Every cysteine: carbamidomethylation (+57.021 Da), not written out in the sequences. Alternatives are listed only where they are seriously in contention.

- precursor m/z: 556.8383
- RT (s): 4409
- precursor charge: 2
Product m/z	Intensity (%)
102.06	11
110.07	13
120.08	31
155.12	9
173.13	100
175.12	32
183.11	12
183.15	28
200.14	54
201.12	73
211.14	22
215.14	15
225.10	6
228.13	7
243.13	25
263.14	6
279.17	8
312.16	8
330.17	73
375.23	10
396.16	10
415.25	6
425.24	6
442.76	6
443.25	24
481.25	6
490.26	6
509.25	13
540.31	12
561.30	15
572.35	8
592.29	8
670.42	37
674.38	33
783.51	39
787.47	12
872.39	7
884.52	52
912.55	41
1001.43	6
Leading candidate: SLELIPLTAR
Reliability: almost certain
Monoisotopic mass: 1111.6601 Da | Matched intensity: 64% | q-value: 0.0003 | Protein match: Ral GTPase-activating protein subunit alpha-2 (RALGAPA2, Q2PPJ7) | Location: 1367-1376 | Organism: Homo sapiens
Identified fragments:
a2	173.13
b2	201.12
b3	330.17
y8	912.55
y7	783.51
y6	670.42
y1	175.12
int(IP-CO)	183.15
int(LE)	243.13
b4	443.25
int(IP)	211.14
int(LT)	215.14
y5-NH3	540.31
b2-H2O	183.11
imm(E)	102.06
y5(2+)	279.17
b3-H2O	312.16
a4	415.25
b4-H2O	425.24

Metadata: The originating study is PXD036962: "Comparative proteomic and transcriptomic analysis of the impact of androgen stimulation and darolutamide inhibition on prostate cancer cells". The sample material stems from Homo sapiens. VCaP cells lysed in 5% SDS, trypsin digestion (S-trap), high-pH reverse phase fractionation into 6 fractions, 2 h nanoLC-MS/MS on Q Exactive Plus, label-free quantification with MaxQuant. Sample conditions: strain: VCaP; material: prostate cancer cell line. Enzyme: trypsin. Instrument used: Q Exactive Plus. Fragmentation used: HCD.